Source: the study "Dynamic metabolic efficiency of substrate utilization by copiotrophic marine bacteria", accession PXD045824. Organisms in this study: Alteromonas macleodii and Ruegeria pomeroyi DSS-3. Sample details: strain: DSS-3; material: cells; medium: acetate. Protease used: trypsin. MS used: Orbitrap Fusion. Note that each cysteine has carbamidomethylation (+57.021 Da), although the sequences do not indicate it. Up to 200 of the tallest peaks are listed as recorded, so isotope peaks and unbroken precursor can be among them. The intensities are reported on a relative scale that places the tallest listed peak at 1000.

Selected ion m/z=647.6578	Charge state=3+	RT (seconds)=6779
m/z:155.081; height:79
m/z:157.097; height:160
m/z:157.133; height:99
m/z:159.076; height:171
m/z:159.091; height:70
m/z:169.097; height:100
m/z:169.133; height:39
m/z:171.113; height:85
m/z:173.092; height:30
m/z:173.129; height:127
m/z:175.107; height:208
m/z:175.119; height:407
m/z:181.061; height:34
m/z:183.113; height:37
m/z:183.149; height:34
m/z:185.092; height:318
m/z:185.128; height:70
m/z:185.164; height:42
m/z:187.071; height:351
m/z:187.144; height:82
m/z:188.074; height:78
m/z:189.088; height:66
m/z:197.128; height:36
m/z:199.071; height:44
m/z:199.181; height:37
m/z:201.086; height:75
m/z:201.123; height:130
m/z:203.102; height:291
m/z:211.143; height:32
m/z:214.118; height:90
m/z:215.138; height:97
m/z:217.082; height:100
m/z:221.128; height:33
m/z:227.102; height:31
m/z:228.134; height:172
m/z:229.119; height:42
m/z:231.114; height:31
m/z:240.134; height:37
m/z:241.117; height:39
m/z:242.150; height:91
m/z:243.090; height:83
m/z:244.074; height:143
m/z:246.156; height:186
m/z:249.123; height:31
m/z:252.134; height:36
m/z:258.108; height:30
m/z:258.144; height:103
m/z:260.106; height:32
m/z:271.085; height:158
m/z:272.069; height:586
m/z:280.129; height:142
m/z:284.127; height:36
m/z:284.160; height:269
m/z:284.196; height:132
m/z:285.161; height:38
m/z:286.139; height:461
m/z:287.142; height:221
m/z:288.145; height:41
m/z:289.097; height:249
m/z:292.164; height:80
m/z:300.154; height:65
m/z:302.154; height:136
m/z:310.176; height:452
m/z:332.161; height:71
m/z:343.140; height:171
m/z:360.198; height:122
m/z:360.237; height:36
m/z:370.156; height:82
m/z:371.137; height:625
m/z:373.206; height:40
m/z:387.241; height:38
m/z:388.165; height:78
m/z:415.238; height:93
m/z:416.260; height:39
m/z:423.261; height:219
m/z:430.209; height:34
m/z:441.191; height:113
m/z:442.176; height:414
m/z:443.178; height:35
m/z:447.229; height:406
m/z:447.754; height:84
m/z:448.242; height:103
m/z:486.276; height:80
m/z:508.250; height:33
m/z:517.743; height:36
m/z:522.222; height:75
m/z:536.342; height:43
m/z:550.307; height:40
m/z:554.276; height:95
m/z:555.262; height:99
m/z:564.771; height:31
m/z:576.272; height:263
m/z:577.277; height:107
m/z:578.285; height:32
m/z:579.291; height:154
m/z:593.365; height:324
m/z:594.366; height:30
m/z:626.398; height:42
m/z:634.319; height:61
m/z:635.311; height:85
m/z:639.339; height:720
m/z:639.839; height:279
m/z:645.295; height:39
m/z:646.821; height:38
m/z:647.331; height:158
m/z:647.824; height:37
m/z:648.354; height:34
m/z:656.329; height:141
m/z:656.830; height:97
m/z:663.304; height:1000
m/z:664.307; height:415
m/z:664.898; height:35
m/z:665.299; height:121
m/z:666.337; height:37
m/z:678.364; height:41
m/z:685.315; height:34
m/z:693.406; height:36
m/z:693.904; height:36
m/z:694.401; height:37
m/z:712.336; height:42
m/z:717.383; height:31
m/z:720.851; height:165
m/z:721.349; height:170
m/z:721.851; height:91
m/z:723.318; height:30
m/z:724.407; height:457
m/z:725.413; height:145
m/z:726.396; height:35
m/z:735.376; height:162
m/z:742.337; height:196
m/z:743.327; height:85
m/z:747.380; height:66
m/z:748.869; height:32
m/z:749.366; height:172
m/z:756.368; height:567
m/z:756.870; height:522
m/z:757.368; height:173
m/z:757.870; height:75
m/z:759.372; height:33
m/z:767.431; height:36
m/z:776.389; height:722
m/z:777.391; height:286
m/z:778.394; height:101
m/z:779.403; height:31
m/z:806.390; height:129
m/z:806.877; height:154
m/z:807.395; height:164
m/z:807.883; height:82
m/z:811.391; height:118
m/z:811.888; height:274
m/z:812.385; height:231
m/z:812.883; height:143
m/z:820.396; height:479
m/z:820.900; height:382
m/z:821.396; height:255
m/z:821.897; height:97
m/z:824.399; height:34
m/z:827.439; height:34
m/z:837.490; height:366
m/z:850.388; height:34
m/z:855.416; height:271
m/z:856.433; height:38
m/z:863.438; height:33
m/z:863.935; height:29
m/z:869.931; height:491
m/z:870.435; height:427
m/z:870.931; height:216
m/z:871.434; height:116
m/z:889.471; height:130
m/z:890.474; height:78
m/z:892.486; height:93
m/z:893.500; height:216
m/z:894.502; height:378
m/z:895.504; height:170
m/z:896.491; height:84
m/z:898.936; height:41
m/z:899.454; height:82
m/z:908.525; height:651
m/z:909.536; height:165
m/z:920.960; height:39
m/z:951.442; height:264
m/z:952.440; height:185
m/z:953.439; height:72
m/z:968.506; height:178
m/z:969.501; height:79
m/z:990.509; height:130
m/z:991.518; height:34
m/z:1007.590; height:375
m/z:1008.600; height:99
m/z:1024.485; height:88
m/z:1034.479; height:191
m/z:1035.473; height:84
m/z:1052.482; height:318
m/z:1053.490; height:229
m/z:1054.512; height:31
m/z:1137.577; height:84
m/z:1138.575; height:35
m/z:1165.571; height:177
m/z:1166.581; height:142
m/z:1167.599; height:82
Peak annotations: 175.119 y(1), 360.198 y(3), 447.229 y(4), 576.272 y(5), 663.304 y(6), 776.389 y(7), 889.471 y(8), 656.329 y(12)^2+, 720.851 y(13)^2+, 756.368 y(14)^2+, 820.396 y(15)^2+, 869.931 y(16)^2+, 203.102 b(2), 951.442 b(9), 1052.482 b(10), 1165.571 b(11), 280.129 y(5)-NH3^2+, 645.295 y(6)-H2O, 555.262 y(10)-H2O^2+, 712.336 y(13)-NH3^2+, 811.391 y(15)-H2O^2+, 811.888 y(15)-NH3^2+, 185.092 b(2)-H2O, 284.160 b(3)-H2O, 1034.479 b(10)-H2O, 175.107 a(2), 1024.485 a(10), 1137.577 a(11), 285.161 b(3)-H2O 13C, 577.277 y(5) 13C, 578.285 y(5) 13C2, 656.830 y(12)^2+ 13C, 664.307 y(6) 13C, 721.349 y(13)^2+ 13C, 721.851 y(13)^2+ 13C2, 756.870 y(14)^2+ 13C, 757.368 y(14)^2+ 13C2, 757.870 y(14)^2+ 13C3, 777.391 y(7) 13C, 778.394 y(7) 13C2, 779.403 y(7) 13C3, 812.385 y(15)-NH3^2+ 13C, 812.883 y(15)-NH3^2+ 13C2, 820.900 y(15)^2+ 13C, 821.396 y(15)^2+ 13C2, 821.897 y(15)^2+ 13C3, 870.435 y(16)^2+ 13C, 870.931 y(16)^2+ 13C2, 871.434 y(16)^2+ 13C3, 890.474 y(8) 13C, 952.440 b(9) 13C, 953.439 b(9) 13C2, 1053.490 b(10) 13C, 1138.575 a(11) 13C, 1166.581 b(11) 13C
Potential peptides:
1. TTVQAEALDTLLSESGQR plus a sodium ion in place of a proton (+21.982 Da), site not determined [0.90]
Protein match: Adenylate kinase (adk-2, Q5LSF6) | Location: 98-115 | Protein's organism: Ruegeria pomeroyi